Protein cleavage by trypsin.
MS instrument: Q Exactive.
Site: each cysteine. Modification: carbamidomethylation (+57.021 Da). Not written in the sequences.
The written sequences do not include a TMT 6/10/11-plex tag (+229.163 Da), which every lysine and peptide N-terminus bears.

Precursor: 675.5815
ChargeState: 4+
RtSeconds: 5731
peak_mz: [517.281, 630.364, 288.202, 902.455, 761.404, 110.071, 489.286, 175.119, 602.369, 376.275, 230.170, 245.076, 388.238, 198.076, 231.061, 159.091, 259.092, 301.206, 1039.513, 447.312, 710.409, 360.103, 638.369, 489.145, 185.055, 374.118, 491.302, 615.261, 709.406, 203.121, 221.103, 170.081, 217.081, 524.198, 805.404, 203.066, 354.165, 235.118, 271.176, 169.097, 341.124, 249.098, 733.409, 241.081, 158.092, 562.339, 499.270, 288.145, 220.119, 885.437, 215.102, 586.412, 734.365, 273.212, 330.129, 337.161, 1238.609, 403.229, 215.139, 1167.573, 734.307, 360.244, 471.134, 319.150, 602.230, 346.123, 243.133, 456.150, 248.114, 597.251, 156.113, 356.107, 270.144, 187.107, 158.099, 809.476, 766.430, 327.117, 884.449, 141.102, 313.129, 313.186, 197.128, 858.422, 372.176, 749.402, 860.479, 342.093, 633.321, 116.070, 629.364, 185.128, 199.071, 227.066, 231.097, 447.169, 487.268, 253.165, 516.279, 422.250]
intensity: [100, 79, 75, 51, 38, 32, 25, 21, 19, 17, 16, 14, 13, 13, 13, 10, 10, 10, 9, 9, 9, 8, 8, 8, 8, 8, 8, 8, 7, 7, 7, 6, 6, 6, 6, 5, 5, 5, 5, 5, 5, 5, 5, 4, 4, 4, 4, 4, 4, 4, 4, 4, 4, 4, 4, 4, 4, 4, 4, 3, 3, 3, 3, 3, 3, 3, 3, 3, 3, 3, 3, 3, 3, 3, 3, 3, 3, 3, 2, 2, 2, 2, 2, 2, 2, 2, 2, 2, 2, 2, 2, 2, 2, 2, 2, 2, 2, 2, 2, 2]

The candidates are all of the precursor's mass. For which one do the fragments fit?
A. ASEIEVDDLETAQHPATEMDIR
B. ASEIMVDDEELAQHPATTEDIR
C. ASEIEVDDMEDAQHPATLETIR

ASEIMVDDEELAQHPATTEDIR (B).

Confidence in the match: 99%
Ions assigned: b3 (517.281), b4 (630.364), y2 (288.202), y8 (902.455), b5 (761.404), imm(H) (110.071), a3 (489.286), y1 (175.119), a4 (602.369), whole tag (230.170), internal DE (245.076), b2 (388.238), internal DD (231.061), internal EE (259.092), b1 (301.206), y9 (1039.513), internal DDE (360.103), internal DDEE (489.145), internal DEE (374.118), internal PATTED (615.261), internal SE (217.081), y7 (805.404), internal DD-CO (203.066), internal EEL-H2O (354.165), internal HP (235.118), y2-NH3 (271.176), internal PA (169.097), a5 (733.409), internal EE-H2O (241.081), y1-NH3 (158.092), b3-H2O (499.270), y8-NH3 (885.437), internal VD (215.102), y6 (734.365), a1 (273.212), internal VDD (330.129), internal AQH (337.161), y11 (1238.609), y3 (403.229), internal EI-CO (215.139), y10 (1167.573), a2 (360.244), internal TED (346.123), internal EI (243.133), internal DEE-H2O (356.107), internal PAT (270.144), internal VD-CO (187.107), y8-H2O (884.449), internal PA-CO (141.102), internal LAQ (313.186), internal EEL (372.176), b6 (860.479), internal DDE-H2O (342.093), y5 (633.321), internal LA (185.128), internal SE-H2O (199.071), internal DE-H2O (227.066), internal TE (231.097), internal TTED (447.169)